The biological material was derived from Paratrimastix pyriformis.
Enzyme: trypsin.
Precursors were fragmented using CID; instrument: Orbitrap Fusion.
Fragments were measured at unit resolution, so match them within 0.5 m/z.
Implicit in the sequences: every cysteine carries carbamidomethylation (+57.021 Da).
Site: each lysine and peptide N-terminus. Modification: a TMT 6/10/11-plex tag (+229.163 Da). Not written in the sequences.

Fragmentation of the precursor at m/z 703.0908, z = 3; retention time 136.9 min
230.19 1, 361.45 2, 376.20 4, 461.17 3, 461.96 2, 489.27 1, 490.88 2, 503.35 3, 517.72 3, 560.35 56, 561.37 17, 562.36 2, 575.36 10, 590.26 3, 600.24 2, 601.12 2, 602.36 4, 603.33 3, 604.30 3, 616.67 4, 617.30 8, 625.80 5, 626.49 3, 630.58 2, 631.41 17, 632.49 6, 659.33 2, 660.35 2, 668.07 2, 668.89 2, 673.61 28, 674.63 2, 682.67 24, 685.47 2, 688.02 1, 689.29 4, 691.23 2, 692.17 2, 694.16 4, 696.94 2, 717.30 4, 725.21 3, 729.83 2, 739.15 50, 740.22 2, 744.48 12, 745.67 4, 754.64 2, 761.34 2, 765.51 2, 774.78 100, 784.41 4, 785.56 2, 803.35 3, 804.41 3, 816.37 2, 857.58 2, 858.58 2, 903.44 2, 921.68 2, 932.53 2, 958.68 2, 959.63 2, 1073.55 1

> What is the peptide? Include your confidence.
AAIDLAHLDTLLAPSK
Conf.: 99%

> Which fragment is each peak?
376.20: y1, 517.72: b8 2+, 560.35: y3, 561.37: y3 iso1, 575.36: b9 2+, 600.24: b4, 617.30: b10-H2O 2+ or b10-NH3 2+, 625.80: b10 2+, 631.41: y4, 632.49: y4 iso1, 673.61: b11-H2O 2+, 682.67: b11 2+, 685.47: a5, 739.15: b12 2+, 744.48: y5, 745.67: y5 iso1, 774.78: b13 2+, 784.41: b6, 785.56: b6 iso1

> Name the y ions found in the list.
y1, y3, y4 and y5.